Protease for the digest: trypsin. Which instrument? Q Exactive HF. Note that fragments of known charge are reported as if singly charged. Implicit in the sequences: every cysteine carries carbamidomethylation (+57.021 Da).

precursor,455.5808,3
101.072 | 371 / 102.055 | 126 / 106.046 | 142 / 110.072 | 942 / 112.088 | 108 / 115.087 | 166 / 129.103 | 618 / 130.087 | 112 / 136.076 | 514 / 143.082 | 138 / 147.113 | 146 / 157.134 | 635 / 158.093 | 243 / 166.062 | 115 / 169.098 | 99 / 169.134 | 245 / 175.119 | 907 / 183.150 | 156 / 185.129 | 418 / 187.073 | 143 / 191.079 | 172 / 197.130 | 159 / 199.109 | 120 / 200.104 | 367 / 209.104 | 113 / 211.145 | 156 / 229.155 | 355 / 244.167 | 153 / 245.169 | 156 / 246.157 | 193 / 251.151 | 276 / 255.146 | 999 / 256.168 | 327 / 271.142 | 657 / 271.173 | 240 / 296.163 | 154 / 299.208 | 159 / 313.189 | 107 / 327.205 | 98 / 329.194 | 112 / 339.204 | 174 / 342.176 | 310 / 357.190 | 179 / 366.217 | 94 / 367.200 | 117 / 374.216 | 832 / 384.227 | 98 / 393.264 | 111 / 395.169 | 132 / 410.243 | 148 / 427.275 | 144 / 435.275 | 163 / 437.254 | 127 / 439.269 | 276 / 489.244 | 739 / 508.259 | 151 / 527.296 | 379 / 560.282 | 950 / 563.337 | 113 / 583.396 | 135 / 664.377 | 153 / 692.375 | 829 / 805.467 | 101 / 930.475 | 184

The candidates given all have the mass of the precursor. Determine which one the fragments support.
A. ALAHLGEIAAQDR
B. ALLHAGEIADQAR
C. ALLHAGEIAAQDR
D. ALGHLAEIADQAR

ALLHAGEIADQAR, listed as B.

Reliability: 99%
Fragment annotation: 560.282 y5; 110.072 imm. H; 175.119 y1; 374.216 y3; 692.375 b7; 489.244 y4; 157.134 a2; 185.129 b2; 101.072 imm. Q; 200.104 internal QA; 251.151 internal LH; 158.093 y1-NH3; 246.157 y2; 930.475 y9; 357.190 y3-NH3; 435.275 b4; 664.377 a7; 187.073 internal GE; 395.169 internal HAGE; 102.055 imm. E; 563.337 b6; 209.104 internal HA; 112.088 imm. R-NH3; 805.467 b8